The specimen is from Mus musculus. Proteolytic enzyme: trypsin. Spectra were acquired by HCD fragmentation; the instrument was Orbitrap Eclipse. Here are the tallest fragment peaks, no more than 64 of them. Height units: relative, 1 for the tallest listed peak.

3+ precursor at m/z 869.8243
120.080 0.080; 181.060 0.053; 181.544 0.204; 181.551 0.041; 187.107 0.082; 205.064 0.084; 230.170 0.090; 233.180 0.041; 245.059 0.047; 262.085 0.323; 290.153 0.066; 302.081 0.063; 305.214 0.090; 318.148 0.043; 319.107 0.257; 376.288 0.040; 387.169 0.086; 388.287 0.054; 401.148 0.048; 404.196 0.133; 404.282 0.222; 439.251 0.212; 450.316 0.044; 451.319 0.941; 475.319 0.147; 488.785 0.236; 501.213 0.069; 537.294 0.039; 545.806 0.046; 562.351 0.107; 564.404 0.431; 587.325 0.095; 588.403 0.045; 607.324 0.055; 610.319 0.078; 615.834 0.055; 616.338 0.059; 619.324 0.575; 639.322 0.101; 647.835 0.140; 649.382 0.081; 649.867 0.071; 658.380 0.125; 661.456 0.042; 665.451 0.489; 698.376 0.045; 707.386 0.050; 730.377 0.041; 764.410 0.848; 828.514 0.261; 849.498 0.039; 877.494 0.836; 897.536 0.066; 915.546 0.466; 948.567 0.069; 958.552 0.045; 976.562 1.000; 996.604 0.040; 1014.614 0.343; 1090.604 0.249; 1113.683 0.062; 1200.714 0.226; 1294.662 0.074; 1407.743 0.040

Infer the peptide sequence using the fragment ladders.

Precursor m/z = 869.8243, charge = 3+, neutral mass = 2606.451 Da.

y ions, from the C-terminus, starting at water plus a proton (19.018):
y1 451.319: +432.301 = K(+304.21)
y2 564.404: +113.085 = L/I
y3 665.451: +101.047 = T
y4 828.514: +163.063 = Y
y5 915.546: +87.032 = S
y6 1014.614: +99.068 = V
y7 1113.683: +99.069 = V
y8 1200.714: +87.031 = S
The gap from the last y ion to the whole peptide (MH+) is 1406.74, which corresponds to an unread stretch

b ladder from the N-terminus, baseline proton = 1.007:
b1 404.282: +403.275 = V with the terminal +304.21
b2 475.319: +71.037 = A
b3 562.351: +87.032 = S
b4 649.382: +87.031 = S
b5 764.410: +115.028 = D
b6 877.494: +113.084 = L/I
b7 976.562: +99.068 = V
b8 1090.604: +114.042 = N
b10 1294.662: +204.058 = a gap that may be G + M(+15.99) (this step gives no order)
b11 1407.743: +113.081 = L/I

Sequence with mass gaps: [TMTpro]-VASSDLVN<204.058>LSVVSYTLK[TMTpro]. L is written for L/I.

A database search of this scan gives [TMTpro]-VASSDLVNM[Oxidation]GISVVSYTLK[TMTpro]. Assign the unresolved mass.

Gap 204.058 -> M[Oxidation]G (204.057)
The whole peptide comes to 2606.449 Da, against 2606.451 measured.

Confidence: almost certain, 99%
What each peak is: 187.107 = SV internal | 205.064 = M[Oxidation]G internal | 262.085 = NM[Oxidation] internal | 305.214 = cleaved tag | 318.148 = M[Oxidation]GI internal | 319.107 = NM[Oxidation]G internal | 376.288 = a1 | 404.282 = b1 | 451.319 = y1 | 475.319 = b2 | 562.351 = b3 | 564.404 = y2 | 649.382 = b4 | 665.451 = y3 | 764.410 = b5 | 828.514 = y4 | 849.498 = a6 | 877.494 = b6 | 897.536 = y5-H2O | 915.546 = y5 | 948.567 = a7 | 958.552 = b7-H2O | 976.562 = b7 | 996.604 = y6-H2O | 1014.614 = y6 | 1090.604 = b8 | 1113.683 = y7 | 1200.714 = y8 | 1294.662 = b10 | 1407.743 = b11